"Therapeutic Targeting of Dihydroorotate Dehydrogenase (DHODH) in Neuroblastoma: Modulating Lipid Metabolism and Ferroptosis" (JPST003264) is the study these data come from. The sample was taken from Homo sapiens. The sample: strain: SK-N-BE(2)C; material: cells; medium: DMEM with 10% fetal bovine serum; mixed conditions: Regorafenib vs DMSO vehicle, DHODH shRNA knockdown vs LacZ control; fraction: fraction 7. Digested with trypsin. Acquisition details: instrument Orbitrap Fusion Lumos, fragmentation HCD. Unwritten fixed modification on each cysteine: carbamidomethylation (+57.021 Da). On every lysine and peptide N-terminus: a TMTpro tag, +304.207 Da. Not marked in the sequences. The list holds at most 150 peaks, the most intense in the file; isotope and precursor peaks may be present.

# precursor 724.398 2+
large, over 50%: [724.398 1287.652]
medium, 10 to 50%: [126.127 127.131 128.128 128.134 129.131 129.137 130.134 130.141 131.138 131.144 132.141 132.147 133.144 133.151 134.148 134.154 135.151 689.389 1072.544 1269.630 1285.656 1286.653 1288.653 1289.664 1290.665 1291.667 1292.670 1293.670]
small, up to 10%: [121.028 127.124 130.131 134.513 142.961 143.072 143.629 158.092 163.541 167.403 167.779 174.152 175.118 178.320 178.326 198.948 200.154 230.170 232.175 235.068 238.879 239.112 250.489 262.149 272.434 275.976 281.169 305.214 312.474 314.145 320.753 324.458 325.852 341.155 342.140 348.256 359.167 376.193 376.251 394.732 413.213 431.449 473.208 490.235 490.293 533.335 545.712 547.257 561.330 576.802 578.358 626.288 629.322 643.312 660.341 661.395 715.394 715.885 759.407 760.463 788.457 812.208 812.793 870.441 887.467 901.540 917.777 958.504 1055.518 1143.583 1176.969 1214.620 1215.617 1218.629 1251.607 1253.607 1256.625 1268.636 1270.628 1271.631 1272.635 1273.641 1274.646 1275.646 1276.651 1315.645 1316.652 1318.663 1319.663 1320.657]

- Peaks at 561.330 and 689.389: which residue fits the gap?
  Measured gap 128.059 versus residue mass 128.059: a match to glutamine (Q).

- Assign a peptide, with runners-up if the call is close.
  ANAQVLGNNSR
Probability correct: 0.99

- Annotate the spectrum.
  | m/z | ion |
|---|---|
| 126.13 | tag reporter |
| 127.12 | tag reporter |
| 127.13 | tag reporter |
| 128.13 | tag reporter |
| 128.13 | tag reporter |
| 129.13 | tag reporter |
| 129.14 | tag reporter |
| 130.13 | tag reporter |
| 130.13 | tag reporter |
| 130.14 | tag reporter |
| 131.14 | tag reporter |
| 131.14 | tag reporter |
| 132.14 | tag reporter |
| 132.15 | tag reporter |
| 133.14 | tag reporter |
| 133.15 | tag reporter |
| 134.15 | tag reporter |
| 134.15 | tag reporter |
| 135.15 | tag reporter |
| 158.09 | y1-NH3+ |
| 175.12 | y1+ |
| 262.15 | y2+ |
| 305.21 | whole tag |
| 314.15 | internal NAQ |
| 348.26 | a1+ |
| 359.17 | y3-NH3+ |
| 376.19 | y3+ |
| 376.25 | b1+ |
| 413.21 | internal NAQV |
| 473.21 | y4-NH3+ |
| 490.24 | y4+ |
| 490.29 | b2+ |
| 533.34 | a3+ |
| 547.26 | y5+ |
| 561.33 | b3+ |
| 643.31 | y6-NH3+ |
| 660.34 | y6+ |
| 661.40 | a4+ |
| 689.39 | b4+ |
| 715.39 | prec-H2O++ |
| 715.89 | prec-NH3++ |
| 724.40 | prec++ |
| 759.41 | y7+ |
| 760.46 | a5+ |
| 788.46 | b5+ |
| 870.44 | y8-NH3+ |
| 887.47 | y8+ |
| 901.54 | b6+ |
| 958.50 | y9+ |
| 1055.52 | y10-NH3+ |
| 1072.54 | y10+ |

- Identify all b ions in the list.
  b1, b2, b3, b4, b5 and b6.

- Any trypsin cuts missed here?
  No, none.

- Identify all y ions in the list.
  y1, y2, y3, y4, y5, y6, y7, y8, y9 and y10.